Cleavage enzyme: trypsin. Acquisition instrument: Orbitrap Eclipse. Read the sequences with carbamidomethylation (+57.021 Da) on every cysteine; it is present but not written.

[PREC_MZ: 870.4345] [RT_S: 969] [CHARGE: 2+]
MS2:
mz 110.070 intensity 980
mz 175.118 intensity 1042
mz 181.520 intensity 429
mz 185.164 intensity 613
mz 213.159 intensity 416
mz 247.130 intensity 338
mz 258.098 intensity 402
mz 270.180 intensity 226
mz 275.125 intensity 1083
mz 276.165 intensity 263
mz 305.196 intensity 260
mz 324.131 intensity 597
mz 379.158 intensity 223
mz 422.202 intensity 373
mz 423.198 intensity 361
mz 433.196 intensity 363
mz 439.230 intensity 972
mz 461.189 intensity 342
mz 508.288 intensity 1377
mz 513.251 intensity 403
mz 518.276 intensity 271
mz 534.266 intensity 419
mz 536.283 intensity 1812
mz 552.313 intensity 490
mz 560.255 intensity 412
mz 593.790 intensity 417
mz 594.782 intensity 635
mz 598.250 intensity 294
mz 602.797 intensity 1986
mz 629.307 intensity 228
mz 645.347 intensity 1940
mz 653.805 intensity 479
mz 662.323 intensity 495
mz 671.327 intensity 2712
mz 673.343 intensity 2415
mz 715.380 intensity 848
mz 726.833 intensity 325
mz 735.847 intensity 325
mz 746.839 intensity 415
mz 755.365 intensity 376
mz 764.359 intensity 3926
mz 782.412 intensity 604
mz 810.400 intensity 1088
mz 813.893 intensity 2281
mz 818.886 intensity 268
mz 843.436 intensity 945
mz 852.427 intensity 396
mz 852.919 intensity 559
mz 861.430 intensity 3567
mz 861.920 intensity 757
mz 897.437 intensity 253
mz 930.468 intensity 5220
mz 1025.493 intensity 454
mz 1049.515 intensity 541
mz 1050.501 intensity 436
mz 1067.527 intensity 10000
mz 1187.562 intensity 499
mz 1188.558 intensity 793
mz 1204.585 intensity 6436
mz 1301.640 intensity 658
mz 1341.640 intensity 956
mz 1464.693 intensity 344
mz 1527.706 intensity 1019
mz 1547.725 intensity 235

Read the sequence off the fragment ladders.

Precursor (2+) at m/z 870.4345: neutral mass 1738.854 Da.

y series read C-terminus first; origin at water plus a proton (19.018):
y1 175.118: +156.100 = R
y2 276.165: +101.047 = T
y3 439.230: +163.065 = Y
y4 552.313: +113.083 = L/I
y5 715.380: +163.067 = Y
y6 843.436: +128.056 = Q
y7 930.468: +87.032 = S
y8 1067.527: +137.059 = H
y9 1204.585: +137.058 = H
y10 1341.640: +137.055 = H
y(n) 1527.706: +186.066 = possibly W, or A + D, or E + G (order not shown)
Taking the last y ion from MH+ leaves 212.16 = possibly L/I + V (order not shown)

For the b series, read from the N-terminus and start from a proton (1.007):
b2 213.159: +212.152 = possibly L/I + V (order not shown)
b3 270.180: +57.021 = G
b5 536.283: +266.103 = possibly E + H (order not shown)
b6 673.343: +137.060 = H
b7 810.400: +137.057 = H
b8 897.437: +87.037 = S
b9 1025.493: +128.056 = Q
b10 1188.558: +163.065 = Y
b11 1301.640: +113.082 = L/I
b12 1464.693: +163.053 = Y
Going from the last b ion to the whole peptide (MH+ minus water): 257.16 = possibly R + T (order not shown)

Given the precursor mass, the b ion at 270.180 and the y ion at 1341.640 break bonds that are 129.05 apart: E

Combined: [gap 212.152]GEHHHSQYLYTR. These steps give only the mass of each gap. Each L may be isoleucine.

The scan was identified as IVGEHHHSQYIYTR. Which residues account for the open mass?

212.152: IV, 212.152 by calculation
The whole peptide comes to 1738.854 Da, against 1738.854 measured.

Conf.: very strong
Ions assigned: 110.070 is imm(H), 175.118 is y1, 185.164 is a2, 213.159 is b2, 247.130 is HH-CO internal, 270.180 is b3, 275.125 is HH internal, 276.165 is y2, 324.131 is GEH internal, 422.202 is y3-NH3, 423.198 is VGEH internal, 439.230 is y3, 461.189 is GEHH internal, 508.288 is a5, 513.251 is b9++, 518.276 is b5-H2O, 534.266 is y8++, 536.283 is b5, 552.313 is y4, 593.790 is y9-H2O++, 594.782 is b10++, 602.797 is y9++, 645.347 is a6, 662.323 is y10-H2O++, 671.327 is y10++, 673.343 is b6, 715.380 is y5, 735.847 is y11++, 764.359 is y12++, 810.400 is b7, 813.893 is y13++, 843.436 is y6, 861.430 is precursor-H2O++, 861.920 is precursor-NH3++, 897.437 is b8, 930.468 is y7, 1025.493 is b9, 1049.515 is y8-H2O, 1050.501 is y8-NH3, 1067.527 is y8, 1187.562 is y9-NH3, 1188.558 is b10, 1204.585 is y9, 1301.640 is b11, 1341.640 is y10, 1464.693 is b12, 1527.706 is y12, 1547.725 is b13-H2O